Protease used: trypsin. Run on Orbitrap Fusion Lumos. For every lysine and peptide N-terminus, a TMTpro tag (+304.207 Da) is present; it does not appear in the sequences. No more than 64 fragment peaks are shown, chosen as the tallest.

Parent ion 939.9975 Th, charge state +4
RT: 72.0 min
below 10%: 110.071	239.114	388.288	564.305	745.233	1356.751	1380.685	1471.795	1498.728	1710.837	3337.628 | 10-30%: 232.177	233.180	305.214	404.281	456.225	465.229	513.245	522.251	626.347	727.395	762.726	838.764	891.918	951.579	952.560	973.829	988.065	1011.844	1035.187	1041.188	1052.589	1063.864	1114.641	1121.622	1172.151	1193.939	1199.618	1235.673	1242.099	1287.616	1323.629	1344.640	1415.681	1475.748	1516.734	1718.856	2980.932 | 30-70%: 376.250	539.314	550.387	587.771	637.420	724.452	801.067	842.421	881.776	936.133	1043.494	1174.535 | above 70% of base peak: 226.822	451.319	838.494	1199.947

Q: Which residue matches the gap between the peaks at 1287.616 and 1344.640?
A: Delta = 57.024; match: glycine (G) (residue mass 57.021).

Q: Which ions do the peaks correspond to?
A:
- 110.071: immonium H
- 239.114: int(TH)
- 305.214: cleaved tag
- 376.250: b1+
- 451.319: y1+
- 539.314: b2+
- 550.387: y2+
- 626.347: b3+
- 637.420: y3+
- 724.452: y4+
- 727.395: b4+
- 762.726: b16+++
- 801.067: b17+++
- 838.494: y5+
- 838.764: b18+++
- 842.421: b5+
- 881.776: b19+++
- 891.918: b14++
- 936.133: b20+++
- 951.579: y6+
- 952.560: y11++
- 973.829: b21+++
- 988.065: y12++
- 1011.844: b22+++
- 1043.494: b7+
- 1052.589: y13++
- 1114.641: y7+
- 1174.535: b8+
- 1235.673: y17++
- 1287.616: b9+
- 1344.640: b10+
- 1415.681: b11+
- 1471.795: y10+
- 1516.734: b12+

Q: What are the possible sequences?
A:
1. AYSTDSNMLGATHEAKDLEYLNSSVK (firm)